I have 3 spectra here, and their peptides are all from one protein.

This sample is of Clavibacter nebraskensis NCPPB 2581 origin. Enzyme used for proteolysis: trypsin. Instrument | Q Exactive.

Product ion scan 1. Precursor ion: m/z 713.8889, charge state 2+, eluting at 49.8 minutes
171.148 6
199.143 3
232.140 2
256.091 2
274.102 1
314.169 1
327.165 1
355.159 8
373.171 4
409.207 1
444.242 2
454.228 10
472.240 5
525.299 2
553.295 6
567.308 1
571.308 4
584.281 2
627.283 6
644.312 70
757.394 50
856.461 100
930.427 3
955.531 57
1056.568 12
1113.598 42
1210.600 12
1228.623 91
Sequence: VVDGTVVLPWEGR
Chance of being right: 99%
Annotated peaks: 171.15 a2, 199.14 b2, 232.14 y2, 256.09 int. DGT-H2O, 274.10 int. DGT, 314.17 b3, 373.17 int. VDGT, 444.24 a5, 454.23 b5-H2O, 472.24 b5, 553.30 b6-H2O, 571.31 b6, 627.28 y5-NH3, 644.31 y5, 757.39 y6, 856.46 y7, 955.53 y8, 1056.57 y9, 1113.60 y10, 1210.60 y11-H2O, 1228.62 y11

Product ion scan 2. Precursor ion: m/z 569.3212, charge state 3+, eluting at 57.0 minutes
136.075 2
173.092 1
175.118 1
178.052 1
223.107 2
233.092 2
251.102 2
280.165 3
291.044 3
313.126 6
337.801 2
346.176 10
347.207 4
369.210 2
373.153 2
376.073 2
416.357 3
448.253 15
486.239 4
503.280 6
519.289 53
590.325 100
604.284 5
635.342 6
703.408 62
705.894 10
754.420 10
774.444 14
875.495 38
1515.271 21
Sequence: YSLLSAPVTALAATATR
Chance of being right: 99%
Annotated peaks: 136.08 imm Y, 173.09 int. TA, 175.12 y1, 223.11 a2, 233.09 b2-H2O, 251.10 b2, 346.18 b3-H2O, 347.21 y3, 448.25 y4, 519.29 y5, 590.33 y6, 635.34 b6, 703.41 y7, 774.44 y8, 875.50 y9

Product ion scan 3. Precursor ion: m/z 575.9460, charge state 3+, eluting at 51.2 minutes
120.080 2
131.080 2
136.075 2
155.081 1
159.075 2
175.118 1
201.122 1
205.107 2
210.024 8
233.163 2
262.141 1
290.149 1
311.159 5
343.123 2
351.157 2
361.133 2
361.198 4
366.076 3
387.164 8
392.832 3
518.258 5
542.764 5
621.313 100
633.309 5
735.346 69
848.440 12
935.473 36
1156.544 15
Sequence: SASDLPGYSLNPYWR
Chance of being right: 99%
Annotated peaks: 131.08 a2, 136.08 imm Y, 155.08 int. PG, 159.08 b2, 175.12 y1, 201.12 int. SL, 311.16 y4^2, 343.12 b4-H2O, 361.13 b4, 361.20 y2, 518.26 int. PGYSL, 621.31 y4, 735.35 y5, 848.44 y6, 935.47 y7

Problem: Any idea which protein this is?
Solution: Levan fructotransferase (CMN_00371, A0AAI8ZFK5).

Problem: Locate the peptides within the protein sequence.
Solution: YSLLSAPVTALAATATR (362-378), VVDGTVVLPWEGR (386-398), SASDLPGYSLNPYWR (442-456).

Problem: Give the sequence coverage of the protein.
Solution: The protein has 524 residues and they cover 45 of them (9%).